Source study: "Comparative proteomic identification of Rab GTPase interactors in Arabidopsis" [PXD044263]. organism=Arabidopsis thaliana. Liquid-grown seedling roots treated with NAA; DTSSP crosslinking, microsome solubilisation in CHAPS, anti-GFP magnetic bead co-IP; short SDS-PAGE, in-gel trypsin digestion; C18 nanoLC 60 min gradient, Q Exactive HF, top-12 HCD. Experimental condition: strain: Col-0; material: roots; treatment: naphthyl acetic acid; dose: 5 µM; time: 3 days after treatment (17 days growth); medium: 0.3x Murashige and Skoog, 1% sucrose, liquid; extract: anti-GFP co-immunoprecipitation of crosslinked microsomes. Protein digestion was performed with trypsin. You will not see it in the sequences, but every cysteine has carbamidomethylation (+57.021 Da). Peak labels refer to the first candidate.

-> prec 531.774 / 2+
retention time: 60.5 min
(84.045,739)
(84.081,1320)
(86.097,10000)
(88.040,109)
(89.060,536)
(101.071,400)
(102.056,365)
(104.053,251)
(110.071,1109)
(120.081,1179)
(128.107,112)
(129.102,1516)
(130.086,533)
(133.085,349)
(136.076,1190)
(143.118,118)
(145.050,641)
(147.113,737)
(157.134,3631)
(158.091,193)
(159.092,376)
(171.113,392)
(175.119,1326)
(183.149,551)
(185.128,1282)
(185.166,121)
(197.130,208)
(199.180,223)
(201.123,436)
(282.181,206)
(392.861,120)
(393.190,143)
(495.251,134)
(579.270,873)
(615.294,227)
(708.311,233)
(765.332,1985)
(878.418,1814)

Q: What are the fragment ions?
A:
| m/z | ion |
|---|---|
| 84.05 | Imm-E-H2O |
| 86.10 | Imm-L/I |
| 102.06 | Imm-E |
| 104.05 | Imm-M |
| 143.12 | LG-CO internal |
| 157.13 | a2 |
| 158.09 | y1-NH3 |
| 159.09 | Imm-W |
| 171.11 | LG internal |
| 175.12 | y1 |
| 185.13 | b2 |
| 393.19 | y3 |
| 579.27 | y4 |
| 708.31 | y5 |
| 765.33 | y6 |
| 878.42 | y7 |

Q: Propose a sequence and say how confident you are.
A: AILGEWSMR
Est. probability: 99%

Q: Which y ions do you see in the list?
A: y1, y3, y4, y5, y6 and y7.

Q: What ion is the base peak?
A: At m/z 86.097: Imm-L/I, corresponding to the immonium ion of leucine or isoleucine.

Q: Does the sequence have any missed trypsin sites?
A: Missed cleavages: none.

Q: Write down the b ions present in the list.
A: b2.